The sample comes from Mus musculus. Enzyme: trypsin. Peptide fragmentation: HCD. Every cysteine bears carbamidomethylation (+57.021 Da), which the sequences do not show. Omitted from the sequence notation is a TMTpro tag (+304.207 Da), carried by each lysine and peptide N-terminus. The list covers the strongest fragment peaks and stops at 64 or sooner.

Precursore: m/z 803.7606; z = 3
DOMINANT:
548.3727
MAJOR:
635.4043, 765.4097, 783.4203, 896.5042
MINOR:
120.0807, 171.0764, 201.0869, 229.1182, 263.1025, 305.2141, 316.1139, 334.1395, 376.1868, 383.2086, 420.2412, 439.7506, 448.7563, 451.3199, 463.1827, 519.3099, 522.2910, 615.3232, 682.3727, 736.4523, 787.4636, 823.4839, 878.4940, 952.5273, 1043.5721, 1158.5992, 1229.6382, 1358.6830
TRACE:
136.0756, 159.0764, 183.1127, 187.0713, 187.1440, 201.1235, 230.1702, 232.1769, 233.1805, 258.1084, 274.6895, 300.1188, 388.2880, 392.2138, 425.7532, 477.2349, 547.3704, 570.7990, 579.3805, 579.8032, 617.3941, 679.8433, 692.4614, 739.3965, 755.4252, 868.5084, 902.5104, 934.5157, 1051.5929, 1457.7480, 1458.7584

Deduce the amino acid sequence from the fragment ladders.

A precursor at m/z 803.7606 with charge 3+ means a neutral mass of 2408.260 Da.

The y ions, taken from the C-terminus, build up from water plus a proton (19.018):
y1 451.3199: +432.3021 = K(+304.21)
y2 548.3727: +97.0528 = P
y3 635.4043: +87.0316 = S
y4 736.4523: +101.0480 = T
y5 823.4839: +87.0316 = S
y6 952.5273: +129.0434 = E
y7 1051.5929: +99.0656 = V
From the final y ion to the whole peptide (MH+): 1357.67 = an unassigned stretch

Start at 1.007 (a proton) and follow the b series from the N-terminus:
b1 420.2412: +419.2339 = D with the terminal +304.21
b2 519.3099: +99.0687 = V
b3 682.3727: +163.0628 = Y
b4 783.4203: +101.0476 = T
b5 896.5042: +113.0839 = L/I
b6 1043.5721: +147.0679 = F
b7 1158.5992: +115.0271 = D
b8 1229.6382: +71.0390 = A
b9 1358.6830: +129.0448 = E
b10 1457.7480: +99.0650 = V

It matches DVYTIFDAEVESTSPK, which is 2408.261 Da by calculation. Note that the steps do not separate L from I.

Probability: 0.99
Fragment matches: y1 at 451.3199; y2 at 548.3727; y2(2+) at 274.6895; y3 at 635.4043; y4 at 736.4523; y5 at 823.4839; y6 at 952.5273; y7 at 1051.5929; b1 at 420.2412; b2 at 519.3099; b3 at 682.3727; b4 at 783.4203; b5 at 896.5042; b6 at 1043.5721; b7 at 1158.5992; b8 at 1229.6382; b9 at 1358.6830; b10 at 1457.7480; y3-H2O at 617.3941; y6-H2O at 934.5157; b4-H2O at 765.4097; b5-H2O at 878.4940; a4 at 755.4252; a5 at 868.5084; internal DA-CO at 159.0764; internal DA at 187.0713; internal AE at 201.0869; internal EV-CO at 201.1235; internal EV at 229.1182; internal FD at 263.1025; internal DAE at 316.1139; internal FDA at 334.1395; internal IFD at 376.1868; internal FDAE at 463.1827; internal TIFD at 477.2349; imm F at 120.0807; imm Y at 136.0756; cleaved tag at 305.2141; b10 M+1 at 1458.7584